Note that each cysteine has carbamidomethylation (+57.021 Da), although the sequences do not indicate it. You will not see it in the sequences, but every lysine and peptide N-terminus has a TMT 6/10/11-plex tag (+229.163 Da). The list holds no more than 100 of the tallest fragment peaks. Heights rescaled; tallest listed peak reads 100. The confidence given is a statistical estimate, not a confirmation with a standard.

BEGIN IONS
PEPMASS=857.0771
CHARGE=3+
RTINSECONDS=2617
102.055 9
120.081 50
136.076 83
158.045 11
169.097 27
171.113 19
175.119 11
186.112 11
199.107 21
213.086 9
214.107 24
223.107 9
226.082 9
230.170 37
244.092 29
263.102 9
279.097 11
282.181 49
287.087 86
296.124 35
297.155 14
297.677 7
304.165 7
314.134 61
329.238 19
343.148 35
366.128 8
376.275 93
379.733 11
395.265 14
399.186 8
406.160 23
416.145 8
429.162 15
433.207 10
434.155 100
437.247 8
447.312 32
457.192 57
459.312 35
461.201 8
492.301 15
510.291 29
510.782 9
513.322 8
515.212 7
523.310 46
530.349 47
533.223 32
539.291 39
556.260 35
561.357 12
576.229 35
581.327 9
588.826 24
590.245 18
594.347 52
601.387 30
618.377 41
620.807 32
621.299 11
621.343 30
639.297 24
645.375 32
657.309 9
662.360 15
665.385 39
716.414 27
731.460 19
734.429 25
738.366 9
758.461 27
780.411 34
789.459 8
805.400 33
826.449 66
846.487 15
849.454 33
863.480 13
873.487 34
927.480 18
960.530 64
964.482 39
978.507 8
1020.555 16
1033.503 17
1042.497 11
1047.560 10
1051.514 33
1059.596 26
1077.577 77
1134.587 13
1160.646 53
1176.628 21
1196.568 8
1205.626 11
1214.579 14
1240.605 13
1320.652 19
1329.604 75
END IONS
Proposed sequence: VYELDDSYDPTDFDAAM(ox)K
Confidence in the match: 0.99
Mods: oxidation on M17
Chemical formula: C108[13C]8H171N21[15N]2O40S
Cleavages seen: 16 of 17
Observed mass: 2568.209 Da
Labelled peaks: 376.28 y1 +K, 523.31 y2 +M(ox), 594.35 y3 +A, 297.68 y3++, 665.39 y4 +A, 780.41 y5 +D, 927.48 y6 +F, 1042.50 y7 +D, 1240.61 y9 +PT, 620.81 y9++, 329.24 b1 +V, 492.30 b2 +Y, 621.34 b3 +E, 734.43 b4 +L, 849.45 b5 +D, 964.48 b6 +D, 1051.51 b7 +S, 1214.58 b8 +Y, 1329.60 b9 +D, 459.31 y2-CH4SO, 530.35 y3-CH4SO, 601.39 y4-CH4SO, 863.48 y6-CH4SO, 978.51 y7-CH4SO, 716.41 b4-H2O, 1033.50 b7-H2O, 1196.57 b8-H2O, 296.12 internal DPT-H2O, 314.13 internal DPT, 366.13 internal DSY, 429.16 internal DPTD, 461.20 internal PTDF, 576.23 internal PTDFD, 102.06 imm E, 120.08 imm F, 136.08 imm Y, 230.17 cleaved tag

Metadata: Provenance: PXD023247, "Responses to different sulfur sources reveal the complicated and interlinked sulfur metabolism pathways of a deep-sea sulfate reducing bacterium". organism=Oceanidesulfovibrio marinus. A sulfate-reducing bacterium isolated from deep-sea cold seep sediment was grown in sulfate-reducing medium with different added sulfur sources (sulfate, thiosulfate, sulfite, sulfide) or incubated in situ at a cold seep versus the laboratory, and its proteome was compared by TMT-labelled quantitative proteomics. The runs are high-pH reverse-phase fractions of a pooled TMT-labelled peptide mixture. Proteins were digested with trypsin. Data were collected with HCD fragmentation on Q Exactive Plus.